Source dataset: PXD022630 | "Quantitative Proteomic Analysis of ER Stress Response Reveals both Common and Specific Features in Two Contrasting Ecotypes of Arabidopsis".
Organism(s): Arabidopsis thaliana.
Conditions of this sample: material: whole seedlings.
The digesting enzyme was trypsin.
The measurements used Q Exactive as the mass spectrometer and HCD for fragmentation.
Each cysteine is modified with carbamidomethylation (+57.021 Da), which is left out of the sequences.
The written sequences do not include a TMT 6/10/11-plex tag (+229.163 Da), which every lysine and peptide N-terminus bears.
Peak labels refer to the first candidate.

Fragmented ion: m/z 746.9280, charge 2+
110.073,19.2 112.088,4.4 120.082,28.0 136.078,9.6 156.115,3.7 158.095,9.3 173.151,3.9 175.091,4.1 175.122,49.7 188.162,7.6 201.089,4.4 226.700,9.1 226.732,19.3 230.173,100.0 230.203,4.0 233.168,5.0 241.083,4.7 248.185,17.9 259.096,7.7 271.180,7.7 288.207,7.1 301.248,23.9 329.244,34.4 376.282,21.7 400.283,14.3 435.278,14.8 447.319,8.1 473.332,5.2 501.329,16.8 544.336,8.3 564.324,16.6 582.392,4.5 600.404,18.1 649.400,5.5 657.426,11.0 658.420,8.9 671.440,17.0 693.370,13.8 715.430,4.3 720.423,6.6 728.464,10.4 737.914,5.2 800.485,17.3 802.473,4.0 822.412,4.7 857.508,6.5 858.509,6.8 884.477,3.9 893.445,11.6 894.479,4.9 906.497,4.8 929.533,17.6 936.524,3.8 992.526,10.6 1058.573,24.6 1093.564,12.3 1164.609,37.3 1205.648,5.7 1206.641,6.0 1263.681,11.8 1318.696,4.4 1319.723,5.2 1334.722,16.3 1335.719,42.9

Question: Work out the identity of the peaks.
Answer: y1 175.12; y2 288.21; y3 435.28; y4 564.32; y5 693.37; y6 822.41; y7 893.45; y8 992.53; y9 1093.56; y10 1164.61; b1 329.24; b2 400.28; b3 501.33; b4 600.40; b5 671.44; b6 800.49; b7 929.53; b8 1058.57; b9 1205.65; y1-NH3 158.10; y2-NH3 271.18; b4-H2O 582.39; a1 301.25; a3 473.33; parent-H2O²⁺ 737.91; internal AE 201.09; internal EE-H2O 241.08; internal EE 259.10; immonium R-NH3 112.09; immonium F 120.08; cleaved tag 230.17; b9+i 1206.64

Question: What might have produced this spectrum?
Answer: {"VATVAEEEFIR": 0.99}

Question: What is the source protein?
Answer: Alanine-tRNA ligase (At2g45060, Q94AZ5), residues 186 to 196.

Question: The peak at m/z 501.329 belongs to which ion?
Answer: The ion at m/z 501.329 is b3, corresponding to the first 3 residues (VAT), charge 1+.